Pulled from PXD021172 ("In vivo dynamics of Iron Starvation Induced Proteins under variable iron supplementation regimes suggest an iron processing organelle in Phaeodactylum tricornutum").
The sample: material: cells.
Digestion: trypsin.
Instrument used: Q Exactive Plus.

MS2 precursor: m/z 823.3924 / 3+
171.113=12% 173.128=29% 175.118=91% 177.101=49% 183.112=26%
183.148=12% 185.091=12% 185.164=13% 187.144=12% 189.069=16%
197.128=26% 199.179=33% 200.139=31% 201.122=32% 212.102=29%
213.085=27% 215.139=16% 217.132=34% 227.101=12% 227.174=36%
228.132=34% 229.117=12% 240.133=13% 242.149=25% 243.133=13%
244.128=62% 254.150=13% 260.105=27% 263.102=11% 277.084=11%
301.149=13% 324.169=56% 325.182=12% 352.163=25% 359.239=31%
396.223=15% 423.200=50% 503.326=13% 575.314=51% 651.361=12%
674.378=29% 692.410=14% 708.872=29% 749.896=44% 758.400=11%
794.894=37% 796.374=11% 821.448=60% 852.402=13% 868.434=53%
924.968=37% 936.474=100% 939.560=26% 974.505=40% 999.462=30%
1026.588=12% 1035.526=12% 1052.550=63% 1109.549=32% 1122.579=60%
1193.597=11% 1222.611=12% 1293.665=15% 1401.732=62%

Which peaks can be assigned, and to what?
| m/z | ion |
|---|---|
| 175.12 | y1 |
| 183.15 | a2 |
| 359.24 | y3 |
| 575.31 | y5 |
| 674.38 | y6 |
| 821.45 | y7 |
| 852.40 | b7 |
| 936.47 | y8 |
| 999.46 | b8 |
| 1035.53 | y9 |
| 1122.58 | y10 |
| 1193.60 | y11 |

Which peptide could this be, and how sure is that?
IPHDFQNFM(ox)EASVDFVTDIAR - secure, 99%

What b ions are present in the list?
b7 and b8.

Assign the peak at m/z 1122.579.
The signal at m/z 1122.579 corresponds to y10, namely the last 10 residues (SVDFVTDIAR), charge 1+.

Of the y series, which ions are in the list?
y1, y3, y5, y6, y7, y8, y9, y10 and y11.